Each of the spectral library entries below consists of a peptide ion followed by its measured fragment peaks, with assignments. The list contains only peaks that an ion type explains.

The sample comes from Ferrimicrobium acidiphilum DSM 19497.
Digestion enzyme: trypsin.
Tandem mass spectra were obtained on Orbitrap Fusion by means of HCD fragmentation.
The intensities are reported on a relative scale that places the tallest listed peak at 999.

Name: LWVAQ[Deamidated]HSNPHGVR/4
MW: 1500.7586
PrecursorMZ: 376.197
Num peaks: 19
159.09 763 immonium W
175.12 464 y1
272.18 344 a2
283.16 447 y5 2+
331.21 787 y3
338.15 232 internal AQ[Deamidated]H
368.52 277 y10 3+
401.54 238 y11 3+
443.23 312 b12 3+
452.23 999 y8 2+
468.27 312 y4
507.75 359 y9-H2O 2+
516.75 262 y9 2+
552.27 838 y10 2+
565.32 902 y5
601.81 246 y11 2+
602.31 312 y11 2+ M+1
679.36 348 y6
766.40 994 y7
Estimated confidence: 98%

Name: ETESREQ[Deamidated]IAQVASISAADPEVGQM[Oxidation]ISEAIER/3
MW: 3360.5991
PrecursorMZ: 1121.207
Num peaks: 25
304.16 124 y2
587.28 143 b10 2+
636.81 288 b11 2+
672.33 193 b12 2+
704.36 248 y6
706.84 275 b13-H2O 2+
737.87 831 y13 2+
806.89 179 b15-H2O 2+
886.93 128 b17 2+
964.47 120 y8
974.45 221 b8
1045.48 217 b9
1149.56 577 y10
1173.55 312 b10
1272.61 449 b11
1343.65 297 b12
1412.67 169 b13-H2O
1430.68 142 b13
1474.72 999 y13
1543.75 125 b14
1589.75 444 y14
1660.78 243 y15
1731.83 121 y16
1818.85 221 y17
1887.89 426 b18
Estimated confidence: 85%

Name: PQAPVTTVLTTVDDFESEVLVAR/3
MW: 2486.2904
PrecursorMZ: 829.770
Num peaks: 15
246.16 337 y2
345.23 270 y3
458.31 190 y4
686.42 134 y6
695.37 162 b7
773.46 442 y7
794.45 356 b8
902.50 365 y8
907.53 283 b9
1049.56 222 y9
1164.58 292 y10
1279.62 999 y11
1378.70 337 y12
1479.73 204 y13
1580.79 188 y14
Estimated confidence: 99%